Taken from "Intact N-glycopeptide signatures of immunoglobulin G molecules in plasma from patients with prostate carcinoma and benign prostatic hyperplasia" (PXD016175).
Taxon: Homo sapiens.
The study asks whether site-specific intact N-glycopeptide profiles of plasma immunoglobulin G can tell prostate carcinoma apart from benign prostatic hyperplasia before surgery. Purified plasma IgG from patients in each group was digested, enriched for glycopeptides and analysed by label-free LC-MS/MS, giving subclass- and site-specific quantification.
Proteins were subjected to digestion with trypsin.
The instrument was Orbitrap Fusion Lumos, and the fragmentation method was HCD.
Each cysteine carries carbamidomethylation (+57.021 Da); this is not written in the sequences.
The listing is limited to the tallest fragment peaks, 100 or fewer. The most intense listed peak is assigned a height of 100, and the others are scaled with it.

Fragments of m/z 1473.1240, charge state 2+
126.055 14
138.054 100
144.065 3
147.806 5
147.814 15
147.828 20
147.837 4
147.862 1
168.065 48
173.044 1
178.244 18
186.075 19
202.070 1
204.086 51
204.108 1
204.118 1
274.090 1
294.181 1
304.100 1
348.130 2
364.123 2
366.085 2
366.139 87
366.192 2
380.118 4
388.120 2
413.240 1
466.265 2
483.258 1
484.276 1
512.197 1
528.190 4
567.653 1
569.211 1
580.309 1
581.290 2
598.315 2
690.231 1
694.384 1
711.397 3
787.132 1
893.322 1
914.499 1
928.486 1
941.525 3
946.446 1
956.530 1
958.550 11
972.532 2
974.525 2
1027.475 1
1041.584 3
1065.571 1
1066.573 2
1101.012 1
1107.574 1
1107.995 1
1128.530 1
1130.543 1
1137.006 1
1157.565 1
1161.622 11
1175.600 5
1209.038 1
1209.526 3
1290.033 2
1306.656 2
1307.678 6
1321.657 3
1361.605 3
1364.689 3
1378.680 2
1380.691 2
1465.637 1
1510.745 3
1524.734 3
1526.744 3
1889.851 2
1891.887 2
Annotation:
138.054 HexNAc fragment
144.065 HexNAc fragment
168.065 HexNAc-2H2O
186.075 HexNAc-H2O
204.086 HexNAc
274.090 NeuAc-H2O
294.181 b3-H2O
366.139 HexHexNAc
413.240 b4
466.265 b5-H2O
484.276 b5
512.197 HexHexNAcFuc
528.190 Hex2HexNAc
580.309 b6-H2O
581.290 b6-NH3
598.315 b6
694.384 b7-NH3
711.397 b7
958.550 Y0
1161.622 Y1
1307.678 Y1+Fuc
1364.689 Y2
1510.745 Y2+Fuc
1526.744 Y3
What it could be: {"TPLTANITK, glycosylated (about 1986 Da of glycan, composition uncertain), taking the precursor as the M+1 isotope peak": "90%"}
Neutral mass: 2944.233 Da